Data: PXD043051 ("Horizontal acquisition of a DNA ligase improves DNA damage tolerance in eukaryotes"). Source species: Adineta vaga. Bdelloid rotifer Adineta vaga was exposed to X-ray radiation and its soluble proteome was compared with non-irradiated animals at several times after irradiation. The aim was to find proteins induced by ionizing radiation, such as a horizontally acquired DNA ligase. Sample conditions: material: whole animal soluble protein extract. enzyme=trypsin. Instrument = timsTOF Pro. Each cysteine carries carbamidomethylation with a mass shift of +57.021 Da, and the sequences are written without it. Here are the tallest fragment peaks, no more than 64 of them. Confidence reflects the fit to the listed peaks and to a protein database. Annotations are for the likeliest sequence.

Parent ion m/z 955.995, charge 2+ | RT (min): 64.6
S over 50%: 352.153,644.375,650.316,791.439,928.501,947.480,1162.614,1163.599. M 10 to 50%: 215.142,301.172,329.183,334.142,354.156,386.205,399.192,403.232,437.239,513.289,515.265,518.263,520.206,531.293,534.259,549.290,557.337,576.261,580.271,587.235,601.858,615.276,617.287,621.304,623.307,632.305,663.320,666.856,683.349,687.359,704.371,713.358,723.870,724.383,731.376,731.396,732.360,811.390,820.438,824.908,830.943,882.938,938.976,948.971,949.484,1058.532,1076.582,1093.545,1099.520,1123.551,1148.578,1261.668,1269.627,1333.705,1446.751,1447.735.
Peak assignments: 403.232 = y3 | 531.293 = y4 | 644.375 = y5 | 791.439 = y6 | 928.501 = y7 | 1162.614 = y9 | 1261.668 = y10 | 666.856 = y11^2 | 1446.751 = y12 | 723.870 = y12^2 | 830.943 = y14^2 | 352.153 = b3 | 650.316 = b6 | 882.938 = b15^2 | 386.205 = y3-NH3 | 1058.532 = y8-NH3 | 334.142 = b3-H2O | 632.305 = b6-H2O | 731.376 = b7-H2O | 732.360 = b7-NH3 | 947.480 = precursor-NH3^2 | 329.183 = internal TLN
Peptide candidates:
* SYTLNAVSFHFLQQQK 0.99
Modified residues: none
Calculated monoisotopic mass: 1909.9686 Da
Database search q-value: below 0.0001
Neutral mass: 1909.975 Da